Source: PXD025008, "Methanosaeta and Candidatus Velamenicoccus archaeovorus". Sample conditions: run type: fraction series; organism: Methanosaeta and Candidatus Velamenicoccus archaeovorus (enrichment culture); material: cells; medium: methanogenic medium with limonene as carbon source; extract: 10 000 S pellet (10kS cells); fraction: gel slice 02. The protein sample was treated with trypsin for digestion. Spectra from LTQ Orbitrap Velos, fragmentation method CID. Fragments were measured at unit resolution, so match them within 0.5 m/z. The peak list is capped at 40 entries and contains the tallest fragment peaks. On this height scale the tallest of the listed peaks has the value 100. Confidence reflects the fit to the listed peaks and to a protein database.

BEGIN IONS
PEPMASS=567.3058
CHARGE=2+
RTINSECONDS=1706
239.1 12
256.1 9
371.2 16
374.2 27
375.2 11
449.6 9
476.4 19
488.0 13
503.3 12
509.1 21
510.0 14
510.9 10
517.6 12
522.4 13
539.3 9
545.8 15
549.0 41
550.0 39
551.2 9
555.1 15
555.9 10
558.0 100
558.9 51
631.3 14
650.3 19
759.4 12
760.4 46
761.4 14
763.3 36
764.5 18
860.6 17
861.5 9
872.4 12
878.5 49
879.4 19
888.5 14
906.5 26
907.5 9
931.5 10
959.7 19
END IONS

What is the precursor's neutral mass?
1132.597 Da; that is (m/z − 1.00728) times 2.

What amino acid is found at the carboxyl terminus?
R (arginine).

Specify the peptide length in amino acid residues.
It contains 9 residues.

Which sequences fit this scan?
1. VRDLFEQAR | 99%

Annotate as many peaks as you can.
239.1 [b2-NH3]; 256.1 [b2]; 371.2 [b3]; 374.2 [y3]; 503.3 [y4]; 558.0 [precursor-H2O++]; 631.3 [b5]; 650.3 [y5]; 760.4 [b6]; 761.4 [b6 M+1]; 763.3 [y6]; 764.5 [y6 M+1]; 878.5 [y7]; 879.4 [y7 M+1]; 888.5 [b7]; 931.5 [a8]

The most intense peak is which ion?
That peak, m/z 558.0, is precursor-H2O++: the whole peptide after loss of water.

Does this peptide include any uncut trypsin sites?
Cleavage did not occur after R2; the total is 1.

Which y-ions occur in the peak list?
y3, y4, y5, y6 and y7.